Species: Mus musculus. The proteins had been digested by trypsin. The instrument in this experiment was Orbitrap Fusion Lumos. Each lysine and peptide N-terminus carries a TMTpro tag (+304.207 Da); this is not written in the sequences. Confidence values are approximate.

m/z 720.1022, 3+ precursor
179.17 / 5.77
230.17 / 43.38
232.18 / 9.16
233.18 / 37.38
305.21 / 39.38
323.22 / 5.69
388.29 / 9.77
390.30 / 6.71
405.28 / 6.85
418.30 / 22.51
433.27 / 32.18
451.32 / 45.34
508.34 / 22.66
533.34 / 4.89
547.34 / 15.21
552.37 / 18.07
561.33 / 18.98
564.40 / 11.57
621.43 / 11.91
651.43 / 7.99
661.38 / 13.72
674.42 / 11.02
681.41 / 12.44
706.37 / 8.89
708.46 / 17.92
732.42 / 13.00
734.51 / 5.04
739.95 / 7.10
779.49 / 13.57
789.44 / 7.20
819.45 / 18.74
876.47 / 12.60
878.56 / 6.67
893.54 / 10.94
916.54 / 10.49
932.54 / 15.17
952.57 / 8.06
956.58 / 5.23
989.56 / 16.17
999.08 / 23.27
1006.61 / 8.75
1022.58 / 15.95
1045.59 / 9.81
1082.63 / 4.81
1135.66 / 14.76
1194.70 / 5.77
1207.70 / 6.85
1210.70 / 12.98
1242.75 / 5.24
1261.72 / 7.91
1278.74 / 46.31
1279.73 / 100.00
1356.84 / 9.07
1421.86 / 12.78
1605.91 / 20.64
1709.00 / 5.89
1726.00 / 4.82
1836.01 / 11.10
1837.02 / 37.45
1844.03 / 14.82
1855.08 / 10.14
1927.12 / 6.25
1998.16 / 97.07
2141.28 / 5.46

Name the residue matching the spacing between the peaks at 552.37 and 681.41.
The match is glutamate (E): gap 129.04, residue mass 129.04.

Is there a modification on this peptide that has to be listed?
Nope.

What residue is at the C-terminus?
Lysine, written K.

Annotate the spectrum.
451.32 = y1, 305.21 = cleaved tag, 433.27 = b1, 561.33 = b2, 552.37 = y2, 681.41 = y3, 674.42 = b3, 916.54 = b5, 1045.59 = b6, 405.28 = a1, 1709.00 = y9-NH3, 1242.75 = y5, 533.34 = a2

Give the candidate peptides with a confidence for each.
QQLELEKETK
Match confidence: near certain, 99%

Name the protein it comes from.
Alpha-1-acid glycoprotein 2 (Orm2, P07361), residues 190 to 199.

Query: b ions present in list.
b1, b2, b3, b5 and b6.